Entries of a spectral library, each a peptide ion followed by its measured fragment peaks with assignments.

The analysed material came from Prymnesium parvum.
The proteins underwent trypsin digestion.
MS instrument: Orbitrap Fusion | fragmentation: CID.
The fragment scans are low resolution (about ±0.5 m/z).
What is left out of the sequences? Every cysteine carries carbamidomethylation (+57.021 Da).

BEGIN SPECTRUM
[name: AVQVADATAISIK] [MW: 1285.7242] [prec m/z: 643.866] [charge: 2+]
> 260.24/0.08 = y_2+
> 262.15/0.07
> 288.25/0.06
> 296.13/0.08
> 299.13/0.16 = b_3+
> 300.09/0.08
> 344.26/0.06
> 347.19/0.46 = y_3+
> 348.25/0.10
> 398.23/0.20 = b_4+
> 427.11/0.13
> 430.26/0.12
> 460.43/0.17 = y_4+
> 463.46/0.06
> 468.25/0.06
> 469.12/0.07
> 469.43/0.07
> 470.31/0.07
> 474.24/0.05
> 484.21/0.07
> 485.05/0.06
> 485.49/0.06
> 515.40/0.07
> 517.24/0.33
> 522.32/0.09
> 529.22/0.06
> 531.59/0.11
> 532.30/0.06
> 535.12/0.05
> 538.67/0.08
> 540.34/0.07
> 545.41/0.12
> 549.64/0.06
> 552.29/0.14
> 558.95/0.27 = y_11++
> 559.34/0.10
> 569.52/0.06
> 582.29/0.07
> 584.22/0.08 = b_6+
> 591.90/0.08
> 594.02/0.06
> 594.51/0.05
> 595.39/0.09
> 601.54/0.07
> 602.56/0.09
> 612.22/0.14
> 612.59/0.07
> 613.34/0.28
> 614.40/0.07
> 617.37/0.06
> 620.19/0.05
> 625.92/0.07
> 626.31/0.33
> 627.42/0.09
> 630.27/0.09
> 632.41/0.34 = y_6+
> 632.92/0.06
> 633.36/0.06
> 634.25/0.16
> 634.74/0.31
> 635.25/1.00 = prec-H2O++
> 637.83/0.09
> 655.41/0.12 = b_7+
> 658.43/0.08
> 665.84/0.05
> 673.44/0.19
> 674.47/0.32
> 675.36/0.11
> 675.68/0.07
> 703.39/0.11 = y_7+
> 732.39/0.05
> 743.27/0.07
> 743.75/0.06
> 749.22/0.08
> 756.36/0.12 = b_8+
> 757.50/0.08
> 803.47/0.08
> 809.53/0.05
> 818.44/0.19 = y_8+
> 818.81/0.09
> 819.54/0.12
> 827.28/0.09 = b_9+
> 842.47/0.06
> 843.46/0.07
> 858.31/0.07
> 872.39/0.06
> 872.92/0.13
> 873.35/0.05
> 889.49/0.23 = y_9+
> 890.55/0.13 = y_9+ M+1
> 915.39/0.13
> 916.56/0.07
> 928.53/0.05
> 932.56/0.05
> 940.57/0.30 = b_10+
> 941.51/0.16 = b_10+ M+1
> 988.64/0.11 = y_10+
> 989.50/0.07 = y_10+ M+1
> 1027.50/0.06 = b_11+
> 1140.59/0.05 = b_12+
END SPECTRUM
Certainty: 99%

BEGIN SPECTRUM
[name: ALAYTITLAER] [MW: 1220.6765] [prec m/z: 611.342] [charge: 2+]
> 175.09/0.07 = y_1+
> 185.18/0.19 = b_2+
> 207.15/0.03
> 211.24/0.03
> 235.12/0.19
> 256.21/0.29 = b_3+
> 263.18/0.18
> 288.24/0.05
> 304.18/0.32 = y_2+
> 304.78/0.03
> 306.13/0.04
> 334.13/0.23
> 348.26/0.03
> 357.24/0.03 = y_3-H2O+
> 374.30/0.05
> 375.20/0.71 = y_3+
> 376.23/0.10 = y_3+ M+1
> 391.21/0.29 = a_4+
> 392.11/0.03
> 419.20/0.29 = b_4+
> 420.12/0.06 = b_4+ M+1
> 445.16/0.03
> 447.11/0.03
> 452.20/0.16
> 458.38/0.04
> 465.14/0.21
> 480.68/0.06
> 483.80/0.07 = y_8++
> 488.32/0.49 = y_4+
> 489.25/0.06 = y_4+ M+1
> 492.28/0.07 = a_5+
> 502.28/0.14 = b_5-H2O+
> 503.26/0.04 = b_5-H2O+ M+1
> 508.11/0.05
> 510.19/0.09
> 510.72/0.06
> 519.26/0.09 = y_9++
> 519.77/0.04
> 520.32/0.37 = b_5+
> 521.08/0.04
> 521.39/0.03
> 532.23/0.04
> 542.93/0.05
> 566.17/0.03
> 576.23/0.10
> 588.44/0.06
> 589.43/1.00 = y_5+
> 590.37/0.22 = y_5+ M+1
> 591.09/0.05
> 593.25/0.10
> 594.20/0.56
> 599.85/0.03
> 602.02/0.03
> 602.41/0.88 = prec-H2O++
> 602.90/0.54
> 603.51/0.05
> 605.27/0.09
> 615.40/0.09 = b_6-H2O+
> 629.34/0.66
> 631.31/0.04
> 632.28/0.04
> 632.60/0.04
> 633.36/0.38 = b_6+
> 634.42/0.10 = b_6+ M+1
> 702.48/0.50 = y_6+
> 703.49/0.14 = y_6+ M+1
> 716.41/0.13 = b_7-H2O+
> 717.35/0.05 = b_7-H2O+ M+1
> 734.40/0.22 = b_7+
> 735.38/0.06 = b_7+ M+1
> 745.46/0.03
> 758.42/0.35
> 785.50/0.03 = y_7-H2O+
> 786.46/0.06 = y_7-NH3+
> 803.49/0.93 = y_7+
> 804.41/0.31 = y_7+ M+1
> 804.98/0.06
> 811.46/0.05
> 812.40/0.07
> 814.09/0.04
> 822.47/0.05
> 822.90/0.05
> 823.33/0.05
> 829.56/0.21 = b_8-H2O+
> 830.54/0.06 = b_8-H2O+ M+1
> 831.49/0.03
> 847.55/0.20 = b_8+
> 848.52/0.07 = b_8+ M+1
> 889.41/0.26
> 900.59/0.09 = b_9-H2O+
> 917.44/0.03
> 918.57/0.21 = b_9+
> 919.59/0.06 = b_9+ M+1
> 960.52/0.31
> 966.57/0.49 = y_8+
> 967.52/0.22 = y_8+ M+1
> 1037.66/0.66 = y_9+
> 1038.61/0.27 = y_9+ M+1
> 1047.56/0.08 = b_10+
> 1048.47/0.10
END SPECTRUM
Certainty: 99%